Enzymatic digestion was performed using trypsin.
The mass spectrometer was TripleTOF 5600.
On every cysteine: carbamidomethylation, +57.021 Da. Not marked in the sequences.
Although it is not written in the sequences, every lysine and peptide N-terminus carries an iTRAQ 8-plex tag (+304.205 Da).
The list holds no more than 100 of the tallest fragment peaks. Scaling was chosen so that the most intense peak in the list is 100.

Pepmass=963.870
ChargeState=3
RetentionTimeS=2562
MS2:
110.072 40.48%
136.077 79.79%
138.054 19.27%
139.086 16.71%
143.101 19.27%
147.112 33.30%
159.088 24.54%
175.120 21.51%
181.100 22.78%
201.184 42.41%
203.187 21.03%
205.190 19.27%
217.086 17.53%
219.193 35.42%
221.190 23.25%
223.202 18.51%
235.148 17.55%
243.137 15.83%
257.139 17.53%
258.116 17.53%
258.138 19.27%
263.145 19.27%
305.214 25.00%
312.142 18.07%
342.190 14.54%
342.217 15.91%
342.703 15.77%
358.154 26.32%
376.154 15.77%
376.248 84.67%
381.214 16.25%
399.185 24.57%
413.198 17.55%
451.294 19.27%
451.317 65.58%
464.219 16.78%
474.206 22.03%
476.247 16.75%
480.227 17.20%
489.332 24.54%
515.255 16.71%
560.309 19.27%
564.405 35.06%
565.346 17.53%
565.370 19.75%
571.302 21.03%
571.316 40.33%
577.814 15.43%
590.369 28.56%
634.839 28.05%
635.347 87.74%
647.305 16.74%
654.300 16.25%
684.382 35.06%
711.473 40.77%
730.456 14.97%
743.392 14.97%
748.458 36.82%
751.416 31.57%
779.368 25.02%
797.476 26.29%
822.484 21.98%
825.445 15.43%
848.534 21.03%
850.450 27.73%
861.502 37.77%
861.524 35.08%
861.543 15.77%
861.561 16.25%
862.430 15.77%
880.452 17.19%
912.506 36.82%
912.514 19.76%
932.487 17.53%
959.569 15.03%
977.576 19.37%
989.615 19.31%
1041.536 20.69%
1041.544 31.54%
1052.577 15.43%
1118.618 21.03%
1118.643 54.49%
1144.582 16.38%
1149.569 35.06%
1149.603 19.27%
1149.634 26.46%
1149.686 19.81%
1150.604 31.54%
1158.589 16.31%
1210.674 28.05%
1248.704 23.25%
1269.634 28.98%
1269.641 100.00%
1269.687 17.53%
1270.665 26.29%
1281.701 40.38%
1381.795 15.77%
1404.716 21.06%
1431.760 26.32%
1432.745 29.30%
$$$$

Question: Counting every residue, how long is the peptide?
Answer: The peptide is 20 residues long.

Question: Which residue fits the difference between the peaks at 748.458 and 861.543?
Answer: The step is 113.085; leucine or isoleucine (L/I) has residue mass 113.084 and matches it.

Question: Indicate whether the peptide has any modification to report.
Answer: None to report.

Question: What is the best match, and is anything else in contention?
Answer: AITTGLQEYVEAVSFQHFIK - 99%

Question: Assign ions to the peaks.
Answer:
- y1, 451.317
- y2, 564.405
- y3, 711.473
- y4, 848.534
- y7, 1210.674
- y17^2, 1150.604
- b1, 376.248
- b2, 489.332
- b5, 748.458
- b6, 861.543
- b8, 1118.643
- b9, 1281.701
- y5-NH3, 959.569
- imm. H, 110.072
- imm. Y, 136.077
- cleaved tag, 305.214

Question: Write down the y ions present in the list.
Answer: y1, y2, y3, y4, y7 and y17.

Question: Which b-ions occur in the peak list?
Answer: b1, b2, b5, b6, b8 and b9.

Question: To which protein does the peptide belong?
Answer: Translin associated factor X (TSNAX, A0ABI7XEE0), residues 119 to 138.